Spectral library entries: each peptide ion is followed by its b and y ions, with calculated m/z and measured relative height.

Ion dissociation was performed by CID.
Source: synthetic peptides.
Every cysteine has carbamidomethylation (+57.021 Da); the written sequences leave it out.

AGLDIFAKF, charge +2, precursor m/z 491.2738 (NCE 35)
166.086 : 43 "y1"
242.150 : 12 "b3"
294.181 : 31 "y2"
313.189 : 2 "y5 2+"
357.177 : 29 "b4"
365.218 : 28 "y3"
370.703 : 1 "y6 2+"
408.734 : 22 "b8 2+"
427.245 : 34 "y7 2+"
455.755 : 2 "y8 2+"
470.261 : 64 "b5"
512.287 : 78 "y4"
617.329 : 17 "b6"
625.371 : 31 "y5"
688.366 : 41 "b7"
740.398 : 48 "y6"
816.461 : 100 "b8"
853.482 : 11 "y7"
910.503 : 6 "y8"

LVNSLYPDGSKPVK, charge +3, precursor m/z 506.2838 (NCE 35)
147.113 : 1 "y1"
172.121 : 1 "y3 2+"
213.160 : 13 "b2"
236.168 : 1 "y4 2+"
246.181 : 1 "y2"
308.195 : 2 "y6 2+"
327.203 : 3 "b3"
343.234 : 1 "y3"
365.708 : 1 "y7 2+"
414.235 : 8 "b4"
471.329 : 1 "y4"
495.766 : 21 "y9 2+"
527.319 : 3 "b5"
552.308 : 11 "y10 2+"
558.361 : 1 "y5"
587.809 : 1 "b11 2+"
595.824 : 16 "y11 2+"
615.382 : 1 "y6"
636.335 : 1 "b12 2+"
652.846 : 100 "y12 2+"
685.869 : 1 "b13 2+"
690.382 : 1 "b6"
702.380 : 9 "y13 2+"
730.409 : 1 "y7"
787.435 : 1 "b7"
827.462 : 4 "y8"
902.462 : 1 "b8"
959.483 : 1 "b9"
990.525 : 1 "y9"
1046.515 : 1 "b10"
1103.609 : 1 "y10"
1174.610 : 1 "b11"
1190.642 : 1 "y11"

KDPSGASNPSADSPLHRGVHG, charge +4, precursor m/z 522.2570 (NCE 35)
171.095 : 1 "b3 2+"
185.098 : 1 "y4 2+"
213.098 : 1 "y2"
243.121 : 1 "b5 2+"
244.129 : 3 "b2"
259.149 : 1 "y7 3+"
263.148 : 1 "y5 2+"
278.640 : 3 "b6 2+"
291.500 : 1 "y8 3+"
312.167 : 1 "y3"
320.510 : 1 "y9 3+"
322.156 : 2 "b7 2+"
331.678 : 1 "y6 2+"
341.182 : 1 "b3"
358.853 : 1 "y10 3+"
369.188 : 1 "y4"
379.177 : 9 "b8 2+"
382.532 : 1 "y11 3+"
388.220 : 1 "y7 2+"
411.543 : 1 "y12 3+"
427.704 : 2 "b9 2+"
428.214 : 3 "b4"
436.746 : 1 "y8 2+"
443.893 : 100 "y13 3+"
471.220 : 8 "b10 2+"
480.262 : 7 "y9 2+"
481.908 : 12 "y14 3+"
485.235 : 7 "b5"
506.738 : 14 "b11 2+"
510.918 : 11 "y15 3+"
525.289 : 1 "y5"
537.776 : 10 "y10 2+"
553.605 : 1 "y17 3+"
556.273 : 12 "b6"
564.252 : 1 "b12 2+"
573.280 : 16 "b17 3+"
573.294 : 16 "y11 2+"
582.615 : 1 "y18 3+"
592.287 : 1 "b18 3+"
607.768 : 2 "b13 2+"
614.966 : 7 "y19 3+"
616.810 : 17 "y12 2+"
625.310 : 5 "b19 3+"
643.305 : 7 "b7"
653.309 : 8 "y20 3+"
656.294 : 16 "b14 2+"
662.348 : 1 "y6"
665.337 : 89 "y13 2+"
670.996 : 1 "b20 3+"
722.358 : 5 "y14 2+"
757.348 : 23 "b8"
765.874 : 1 "y15 2+"
775.432 : 1 "y7"
781.366 : 1 "b16 2+"
801.393 : 1 "y16 2+"
854.400 : 1 "b9"
859.416 : 1 "b17 2+"
872.485 : 1 "y8"
873.419 : 1 "y18 2+"
887.927 : 1 "b18 2+"
941.432 : 1 "b10"
959.517 : 1 "y9"
1012.469 : 1 "b11"
1127.496 : 1 "b12"
1232.613 : 1 "y12"

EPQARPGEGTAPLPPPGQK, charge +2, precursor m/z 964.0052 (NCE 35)
275.171 : 1 "y2"
332.193 : 1 "y3"
355.161 : 1 "b3"
426.198 : 1 "b4"
429.246 : 13 "y4"
503.290 : 1 "y10 2+"
512.246 : 1 "b10 2+"
526.298 : 21 "y5"
582.299 : 6 "b5"
623.351 : 97 "y6"
652.833 : 1 "b13 2+"
673.359 : 1 "y14 2+"
679.352 : 1 "b6"
701.360 : 1 "b14 2+"
736.374 : 5 "b7"
736.435 : 5 "y7"
749.886 : 2 "b15 2+"
751.410 : 1 "y15 2+"
786.928 : 4 "y16 2+"
826.923 : 2 "b17 2+"
833.488 : 11 "y8"
850.958 : 6 "y17 2+"
865.416 : 14 "b8"
890.952 : 9 "b18 2+"
899.484 : 81 "y18 2+"
904.525 : 4 "y9"
922.438 : 2 "b9"
1005.573 : 2 "y10"
1023.485 : 2 "b10"
1062.594 : 15 "y11"
1094.522 : 11 "b11"
1191.575 : 1 "b12"
1191.637 : 1 "y12"
1248.658 : 1 "y13"
1304.659 : 100 "b13"
1345.711 : 13 "y14"
1401.712 : 9 "b14"
1501.812 : 1 "y15"
1572.849 : 1 "y16"
1652.839 : 1 "b17"
1700.908 : 1 "y17"
1780.898 : 1 "b18"

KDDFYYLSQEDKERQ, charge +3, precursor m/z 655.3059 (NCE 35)
244.129 : 5 "b2"
280.661 : 13 "y4 2+"
303.178 : 14 "y2"
335.148 : 1 "b5 2+"
338.175 : 9 "y5 2+"
359.156 : 10 "b3"
402.696 : 3 "y6 2+"
416.679 : 1 "b6 2+"
432.220 : 21 "y3"
466.725 : 4 "y7 2+"
473.221 : 1 "b7 2+"
506.225 : 4 "b4"
510.241 : 40 "y8 2+"
516.737 : 2 "b8 2+"
560.315 : 25 "y4"
566.783 : 17 "y9 2+"
580.767 : 1 "b9 2+"
648.315 : 5 "y10 2+"
669.288 : 11 "b5"
675.342 : 26 "y5"
729.847 : 66 "y11 2+"
766.849 : 1 "b12 2+"
803.381 : 100 "y12 2+"
804.385 : 47 "y6"
831.370 : 7 "b13 2+"
832.351 : 33 "b6"
860.894 : 67 "y13 2+"
909.421 : 57 "b14 2+"
932.443 : 15 "y7"
945.435 : 21 "b7"
1019.475 : 31 "y8"
1032.467 : 6 "b8"
1132.559 : 9 "y9"
1160.526 : 2 "b9"
1289.568 : 3 "b10"
1295.623 : 4 "y10"
1404.595 : 6 "b11"
1458.686 : 1 "y11"
1532.690 : 1 "b12"
1605.754 : 1 "y12"
1661.733 : 1 "b13"

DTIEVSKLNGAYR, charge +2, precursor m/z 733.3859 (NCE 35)
217.082 : 4 "b2"
330.166 : 7 "b3"
338.182 : 8 "y2"
347.188 : 3 "y6 2+"
387.206 : 2 "b7 2+"
409.219 : 5 "y3"
411.235 : 4 "y7 2+"
454.751 : 5 "y8 2+"
459.209 : 33 "b4"
466.241 : 33 "y4"
500.769 : 3 "b9 2+"
504.285 : 14 "y9 2+"
529.280 : 4 "b10 2+"
558.277 : 16 "b5"
568.807 : 18 "y10 2+"
580.284 : 38 "y5"
625.349 : 33 "y11 2+"
645.309 : 9 "b6"
646.330 : 8 "b12 2+"
675.872 : 100 "y12 2+"
693.368 : 60 "y6"
773.404 : 3 "b7"
821.463 : 31 "y7"
886.488 : 22 "b8"
908.495 : 96 "y8"
1000.531 : 6 "b9"
1007.563 : 36 "y9"
1057.552 : 2 "b10"
1128.589 : 2 "b11"
1136.606 : 19 "y10"
1249.690 : 1 "y11"
1291.653 : 4 "b12"

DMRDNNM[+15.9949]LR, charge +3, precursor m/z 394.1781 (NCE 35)
144.605 : 1 "y2 2+"
175.119 : 17 "y1"
202.092 : 2 "b3 2+"
218.123 : 6 "y3 2+"
247.075 : 11 "b2"
259.605 : 3 "b4 2+"
275.144 : 16 "y4 2+"
288.203 : 60 "y2"
316.626 : 6 "b5 2+"
332.166 : 8 "y5 2+"
373.648 : 50 "b6 2+"
389.679 : 1 "y6 2+"
403.176 : 4 "b3"
435.238 : 32 "y3"
447.166 : 37 "b7 2+"
467.730 : 100 "y7 2+"
503.708 : 6 "b8 2+"
518.203 : 7 "b4"
533.250 : 6 "y8 2+"
549.281 : 7 "y4"
632.246 : 5 "b5"
663.324 : 1 "y5"
746.289 : 2 "b6"
778.351 : 1 "y6"
893.324 : 1 "b7"

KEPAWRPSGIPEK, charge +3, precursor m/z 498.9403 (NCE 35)
147.113 : 1 "y1"
178.102 : 1 "b3 2+"
187.108 : 1 "y3 2+"
258.145 : 3 "b2"
276.155 : 1 "y2"
306.661 : 1 "b5 2+"
315.676 : 1 "y6 2+"
355.198 : 1 "b3"
364.203 : 1 "y7 2+"
373.208 : 6 "y3"
384.711 : 1 "b6 2+"
426.235 : 1 "b4"
433.238 : 1 "b7 2+"
442.253 : 1 "y8 2+"
476.754 : 1 "b8 2+"
486.292 : 1 "y4"
505.264 : 1 "b9 2+"
535.293 : 2 "y9 2+"
543.314 : 1 "y5"
561.806 : 5 "b10 2+"
570.812 : 3 "y10 2+"
610.333 : 3 "b11 2+"
612.314 : 1 "b5"
619.338 : 100 "y11 2+"
630.346 : 1 "y6"
674.854 : 30 "b12 2+"
683.859 : 44 "y12 2+"
727.398 : 2 "y7"
768.415 : 1 "b6"
865.468 : 6 "b7"
883.500 : 1 "y8"
952.500 : 1 "b8"
1009.521 : 1 "b9"
1069.579 : 1 "y9"
1122.605 : 1 "b10"
1140.616 : 1 "y10"